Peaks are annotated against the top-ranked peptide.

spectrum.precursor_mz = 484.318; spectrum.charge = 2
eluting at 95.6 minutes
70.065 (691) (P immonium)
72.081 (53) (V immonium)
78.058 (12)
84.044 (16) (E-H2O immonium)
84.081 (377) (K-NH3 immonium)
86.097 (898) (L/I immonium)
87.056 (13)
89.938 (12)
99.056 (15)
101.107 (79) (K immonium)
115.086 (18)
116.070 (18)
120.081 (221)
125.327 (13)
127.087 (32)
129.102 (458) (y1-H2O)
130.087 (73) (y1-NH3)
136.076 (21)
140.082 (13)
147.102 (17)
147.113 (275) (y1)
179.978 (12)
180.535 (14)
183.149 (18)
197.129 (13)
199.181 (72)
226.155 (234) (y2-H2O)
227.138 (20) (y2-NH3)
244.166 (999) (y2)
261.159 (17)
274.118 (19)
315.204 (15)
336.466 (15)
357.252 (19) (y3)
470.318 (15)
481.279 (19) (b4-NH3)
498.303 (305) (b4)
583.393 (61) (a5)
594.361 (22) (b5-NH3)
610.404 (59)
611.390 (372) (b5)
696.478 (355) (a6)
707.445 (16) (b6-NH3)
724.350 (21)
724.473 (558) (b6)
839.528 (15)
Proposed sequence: RLVEILPK
Estimated probability: 0.95
Modified residues: none
Molecular formula: C45H82N12O11
Theoretical neutral mass: 966.6226 Da
Explained intensity: 89%
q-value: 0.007
Precursor neutral mass: 966.621 Da
Residues the ladder does not order: R1-E4

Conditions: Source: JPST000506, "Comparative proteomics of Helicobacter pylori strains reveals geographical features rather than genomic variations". Conditions of this sample: organism: Helicobacter pylori. Proteins were cut into peptides with trypsin.